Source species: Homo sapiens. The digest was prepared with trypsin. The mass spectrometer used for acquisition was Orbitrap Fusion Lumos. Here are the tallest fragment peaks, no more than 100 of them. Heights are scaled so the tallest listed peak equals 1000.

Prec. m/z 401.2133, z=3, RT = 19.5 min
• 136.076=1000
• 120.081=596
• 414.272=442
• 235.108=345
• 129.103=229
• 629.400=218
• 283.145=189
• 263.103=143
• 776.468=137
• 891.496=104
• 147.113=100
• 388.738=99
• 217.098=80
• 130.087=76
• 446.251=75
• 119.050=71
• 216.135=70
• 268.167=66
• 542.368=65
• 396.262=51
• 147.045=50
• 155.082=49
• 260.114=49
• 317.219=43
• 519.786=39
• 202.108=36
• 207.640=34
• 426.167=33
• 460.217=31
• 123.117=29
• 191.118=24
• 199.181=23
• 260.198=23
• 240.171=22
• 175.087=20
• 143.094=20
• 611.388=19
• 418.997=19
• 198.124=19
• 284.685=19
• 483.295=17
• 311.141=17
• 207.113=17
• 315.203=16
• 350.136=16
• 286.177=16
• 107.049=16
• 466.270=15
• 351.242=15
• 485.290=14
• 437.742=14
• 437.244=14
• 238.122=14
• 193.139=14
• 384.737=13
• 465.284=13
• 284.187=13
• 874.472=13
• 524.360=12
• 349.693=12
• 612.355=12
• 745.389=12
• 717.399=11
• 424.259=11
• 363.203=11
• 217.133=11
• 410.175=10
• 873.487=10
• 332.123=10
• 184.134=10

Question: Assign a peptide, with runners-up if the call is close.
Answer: YFDFSKPGIK (confidence 0.99)

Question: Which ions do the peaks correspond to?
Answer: 120.081: imm. F; 129.103: y1-H2O+; 130.087: y1-NH3+; 136.076: imm. Y; 147.113: y1+; 155.082: internal PG; 198.124: internal SK-H2O; 207.113: internal FS-CO; 207.640: y4++; 216.135: internal SK; 217.098: internal FS-H2O; 235.108: internal FS; 260.198: y2+; 263.103: internal FD; 268.167: internal PGI; 283.145: a2+; 311.141: b2+; 315.203: y6++; 317.219: y3+; 332.123: internal DFS-H2O; 350.136: internal DFS; 363.203: internal FSK; 388.738: y7++; 396.262: y4-H2O+; 410.175: internal FDF; 414.272: y4+; 426.167: b3+; 437.244: y8-H2O++; 437.742: y8-NH3++; 446.251: y8++; 519.786: y9++; 542.368: y5+; 611.388: y6-H2O+; 629.400: y6+; 776.468: y7+; 873.487: y8-H2O+; 874.472: y8-NH3+; 891.496: y8+

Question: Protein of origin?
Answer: Spermatogenesis-associated protein 32 (SPATA32, Q96LK8), residues 321 to 330.

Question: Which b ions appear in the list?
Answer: b2 and b3.

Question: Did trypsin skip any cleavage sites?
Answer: Missed cleavages: none.

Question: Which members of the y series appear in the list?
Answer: y1, y2, y3, y4, y5, y6, y7, y8 and y9.